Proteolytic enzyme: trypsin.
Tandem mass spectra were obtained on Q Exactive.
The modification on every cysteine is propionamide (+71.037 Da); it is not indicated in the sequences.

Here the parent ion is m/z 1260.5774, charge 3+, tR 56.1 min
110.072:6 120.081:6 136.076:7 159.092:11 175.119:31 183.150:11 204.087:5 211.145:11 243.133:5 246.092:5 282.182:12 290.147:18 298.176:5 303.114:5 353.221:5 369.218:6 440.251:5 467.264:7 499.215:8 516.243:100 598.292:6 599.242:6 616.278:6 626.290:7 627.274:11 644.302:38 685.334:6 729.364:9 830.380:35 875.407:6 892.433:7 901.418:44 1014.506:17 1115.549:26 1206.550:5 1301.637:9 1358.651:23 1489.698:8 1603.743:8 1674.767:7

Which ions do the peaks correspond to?
  175.119 y1
  290.147 y2
  516.243 y4
  644.302 y5
  830.380 y6
  901.418 y7
  1014.506 y8
  1115.549 y9
  1301.637 y10
  1358.651 y11
  1489.698 y12
  1603.743 y13
  1674.767 y14
  243.133 b2
  616.278 b6
  729.364 b7
  892.433 b8
  1206.550 b11
  499.215 y4-NH3
  626.290 y5-H2O
  627.274 y5-NH3
  875.407 b8-NH3
  183.150 int PL-CO
  211.145 int PL
  246.092 int MN
  282.182 int PLA
  298.176 int SPL
  303.114 int GMN
  353.221 int PLAA
  467.264 int PLAAN
  136.076 imm(Y)
  159.092 imm(W)

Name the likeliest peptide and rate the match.
LEAGMNLYGQEMDEGVSPLAANMGWTIAWQPEDR - 99%

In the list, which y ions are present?
y1, y2, y4, y5, y6, y7, y8, y9, y10, y11, y12, y13 and y14.

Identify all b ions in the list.
b2, b6, b7, b8 and b11.